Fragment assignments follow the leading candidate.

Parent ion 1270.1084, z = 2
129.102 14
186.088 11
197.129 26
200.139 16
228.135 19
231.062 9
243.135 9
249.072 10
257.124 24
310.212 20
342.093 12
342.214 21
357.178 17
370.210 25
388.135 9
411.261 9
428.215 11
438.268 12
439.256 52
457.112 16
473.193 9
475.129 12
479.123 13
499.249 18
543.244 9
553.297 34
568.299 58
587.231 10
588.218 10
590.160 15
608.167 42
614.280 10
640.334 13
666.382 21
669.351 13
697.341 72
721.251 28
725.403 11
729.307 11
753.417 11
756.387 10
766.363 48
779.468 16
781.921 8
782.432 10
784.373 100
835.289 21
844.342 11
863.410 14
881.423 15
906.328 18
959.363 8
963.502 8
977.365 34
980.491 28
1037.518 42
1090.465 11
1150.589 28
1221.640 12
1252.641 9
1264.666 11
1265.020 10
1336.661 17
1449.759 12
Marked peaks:
249.072 y2
479.123 y4
608.167 y5
721.251 y6
835.289 y7
906.328 y8
977.365 y9
1090.465 y10
197.129 b2
310.212 b3
439.256 b4
568.299 b5
697.341 b6
784.373 b7
881.423 b8
980.491 b9
1037.518 b10
1150.589 b11
1221.640 b12
1336.661 b13
1449.759 b14
231.062 y2-18
590.160 y5-18
959.363 y9-18
766.363 b7-18
863.410 b8-18
411.261 a4
186.088 internal AN
200.139 internal NI-28
228.135 internal NI
243.135 internal LE
257.124 internal AAN
357.178 internal NIE
370.210 internal IAAN
388.135 internal EEE
428.215 internal ANIE
438.268 internal PVGLA
475.129 internal EDDD
553.297 internal PVGLAD
Proposed sequence: [+26.0157]-LGLEEESPVGLADLIAANIEDDDD (90%)
Calculated monoisotopic mass: 2538.1861 Da
Share of listed intensity explained: 76%
Bond coverage: 20 of 23
From protein: DNA-directed RNA polymerase subunit alpha (rpoA, B2UL53)
Residues: 351-374
Taxon: Akkermansia muciniphila
Precursor neutral mass: 2538.202 Da

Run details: Species of origin: Akkermansia muciniphila ATCC BAA-835. The proteins were cleaved with trypsin. Instrument: Orbitrap Exploris 480 (fragmentation by HCD).